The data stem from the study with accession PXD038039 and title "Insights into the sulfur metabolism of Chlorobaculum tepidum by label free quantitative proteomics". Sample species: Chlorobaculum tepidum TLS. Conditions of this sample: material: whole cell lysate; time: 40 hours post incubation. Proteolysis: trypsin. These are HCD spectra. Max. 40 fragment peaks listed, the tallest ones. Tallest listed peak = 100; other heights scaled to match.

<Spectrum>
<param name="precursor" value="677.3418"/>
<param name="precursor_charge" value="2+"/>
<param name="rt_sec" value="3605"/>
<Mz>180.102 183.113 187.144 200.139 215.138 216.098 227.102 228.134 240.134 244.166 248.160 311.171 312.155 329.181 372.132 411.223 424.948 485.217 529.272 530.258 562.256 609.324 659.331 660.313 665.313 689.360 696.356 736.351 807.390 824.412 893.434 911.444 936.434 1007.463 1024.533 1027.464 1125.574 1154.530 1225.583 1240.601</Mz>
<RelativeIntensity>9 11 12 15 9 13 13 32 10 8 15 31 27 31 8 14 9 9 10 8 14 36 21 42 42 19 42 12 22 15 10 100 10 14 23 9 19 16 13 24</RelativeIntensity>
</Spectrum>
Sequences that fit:
1) KAFAEAAPEYEK	fairly high, 90%
Molecular formula: C62H92N14O20
Calculated mass: 1352.6612 Da
Matched intensity: 25%
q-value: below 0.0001
From protein: Uncharacterized protein (CT1812, Q8KBH5)
Taxon: Chlorobaculum tepidum
Order not fixed by the main ion series: P8-K12
Identified fragments: 665.313 (y5); 736.351 (y6 +A); 807.390 (y7 +A); 936.434 (y8 +E); 1007.463 (y9 +A); 1154.530 (y10 +F); 1225.583 (y11 +A); 200.139 (b2 +KA); 689.360 (b7); 183.113 (b2-17); 529.272 (b5-18); 530.258 (b5-17); 240.134 (int(AAP))
Apparently also in the isolation window: INTISQSPTYTK [z=2] - 228.134 (b2); 248.160 (y2); 329.181 (b3); 411.223 (y3); 609.324 (y5); 696.356 (y6); 824.412 (y7); 911.444 (y8); 1024.533 (y9); 1125.574 (y10)